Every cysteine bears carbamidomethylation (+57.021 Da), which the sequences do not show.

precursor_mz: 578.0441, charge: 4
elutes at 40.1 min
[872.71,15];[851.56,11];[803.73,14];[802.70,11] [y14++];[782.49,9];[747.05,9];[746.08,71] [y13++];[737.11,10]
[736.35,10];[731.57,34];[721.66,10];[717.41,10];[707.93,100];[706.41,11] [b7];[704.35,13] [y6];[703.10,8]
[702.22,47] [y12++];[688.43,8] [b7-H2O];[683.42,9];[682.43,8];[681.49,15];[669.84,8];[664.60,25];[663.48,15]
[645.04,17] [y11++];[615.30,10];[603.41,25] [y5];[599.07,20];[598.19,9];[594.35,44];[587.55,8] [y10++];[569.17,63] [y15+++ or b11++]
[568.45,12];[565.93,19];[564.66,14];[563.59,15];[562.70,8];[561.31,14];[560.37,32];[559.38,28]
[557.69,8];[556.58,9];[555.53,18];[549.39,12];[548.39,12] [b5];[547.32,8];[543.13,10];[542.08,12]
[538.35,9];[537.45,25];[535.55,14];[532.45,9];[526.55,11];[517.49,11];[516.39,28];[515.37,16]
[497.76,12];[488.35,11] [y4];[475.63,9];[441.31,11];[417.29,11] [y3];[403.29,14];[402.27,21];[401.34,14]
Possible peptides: {"VADYVGTLSDDVEKLTDAELR": "99%"}
Chemical formula: C99H161N25O38 | Precursor error: +1.7 ppm | Explained intensity: 27% | Cleavages seen: 10 of 20 | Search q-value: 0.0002 | Taxon: Mycobacterium tuberculosis | Neutral mass: 2308.147 Da | Order not shown by the fragments: V1-V5, G6-T7, V12-L15, E19-R21

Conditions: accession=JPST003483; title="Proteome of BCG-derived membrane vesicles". Source organism: Mycobacterium tuberculosis variant bovis BCG. Experimental condition: strain: BCG; material: membrane vesicles; extract: SDS-PAGE in-gel tryptic digest. Proteolytic enzyme: trypsin. Analysis was carried out on LTQ Orbitrap Velos Pro. MS2 resolution: low (0.5 m/z tolerance).